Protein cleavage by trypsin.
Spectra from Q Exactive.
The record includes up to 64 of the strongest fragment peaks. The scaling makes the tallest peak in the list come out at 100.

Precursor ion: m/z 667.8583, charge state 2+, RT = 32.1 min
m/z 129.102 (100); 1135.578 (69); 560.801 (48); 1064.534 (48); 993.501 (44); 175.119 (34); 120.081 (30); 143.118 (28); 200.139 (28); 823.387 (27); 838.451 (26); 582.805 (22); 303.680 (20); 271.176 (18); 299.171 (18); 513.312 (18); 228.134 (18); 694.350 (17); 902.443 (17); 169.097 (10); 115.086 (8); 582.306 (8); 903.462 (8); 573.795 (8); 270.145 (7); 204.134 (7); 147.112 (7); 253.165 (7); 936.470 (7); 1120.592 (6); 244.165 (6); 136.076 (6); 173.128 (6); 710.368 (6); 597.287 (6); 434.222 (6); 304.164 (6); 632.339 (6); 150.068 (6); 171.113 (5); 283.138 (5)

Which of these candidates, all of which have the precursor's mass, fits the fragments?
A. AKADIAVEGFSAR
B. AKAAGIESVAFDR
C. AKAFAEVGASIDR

The answer is B. Matched b and y ions: 6 for A, 10 for B and 6 for C.

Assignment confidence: 99%
Marked peaks:
1135.578  y11
1064.534  y10
993.501  y9
175.119  y1
120.081  immonium F
143.118  internal-GI-CO
200.139  b2
823.387  y7
271.176  b3
694.350  y6
253.165  b3-H2O
936.470  y8
632.339  y12++
171.113  internal-GI